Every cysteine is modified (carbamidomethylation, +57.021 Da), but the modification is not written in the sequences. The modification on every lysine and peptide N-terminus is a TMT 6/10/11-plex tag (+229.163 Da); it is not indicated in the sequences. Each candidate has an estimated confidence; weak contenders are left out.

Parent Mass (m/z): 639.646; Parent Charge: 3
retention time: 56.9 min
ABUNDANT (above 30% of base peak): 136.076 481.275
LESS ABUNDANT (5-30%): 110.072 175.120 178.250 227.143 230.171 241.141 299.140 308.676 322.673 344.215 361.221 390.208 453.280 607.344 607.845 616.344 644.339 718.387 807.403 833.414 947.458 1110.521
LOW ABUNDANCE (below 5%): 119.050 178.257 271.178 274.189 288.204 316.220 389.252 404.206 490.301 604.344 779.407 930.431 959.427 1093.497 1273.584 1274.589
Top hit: NHYYYNDNNTTIR
Match confidence: 99%
Other possibilities: -
Monoisotopic mass: 1915.9016 Da
Matched intensity: 82%
Bonds covered: 12 of 12
From protein: Uncharacterized protein (Dhaf_2923, B8FYM3)
Organism: Desulfitobacterium hafniense
Residues whose order the peaks leave open: none
Matched peaks: 175.120: y(1); 288.204: y(2); 389.252: y(3); 490.301: y(4); 604.344: y(5); 718.387: y(6); 833.414: y(7); 947.458: y(8); 1110.521: y(9); 1273.584: y(10); 344.215: b(1); 481.275: b(2); 241.141: b(2)++; 644.339: b(3); 322.673: b(3)++; 807.403: b(4); 404.206: b(4)++; 271.178: y(2)-NH3; 930.431: y(8)-NH3; 1093.497: y(9)-NH3; 316.220: a(1); 453.280: a(2); 616.344: a(3); 779.407: a(4); 110.072: Imm-H; 136.076: Imm-Y; 230.171: cleaved tag

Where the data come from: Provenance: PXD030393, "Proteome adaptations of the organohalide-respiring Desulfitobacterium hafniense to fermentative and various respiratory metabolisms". The sample material stems from Desulfitobacterium hafniense DCB-2. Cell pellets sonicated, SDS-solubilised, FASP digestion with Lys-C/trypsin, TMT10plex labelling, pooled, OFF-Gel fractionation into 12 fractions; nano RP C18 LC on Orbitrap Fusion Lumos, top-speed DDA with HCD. Recorded for this sample: strain: DCB-2; material: cells; extract: OFF-Gel peptide fraction; fraction: 09. The proteins had been digested by trypsin. Fragmentation by HCD; spectra measured on Orbitrap Fusion Lumos.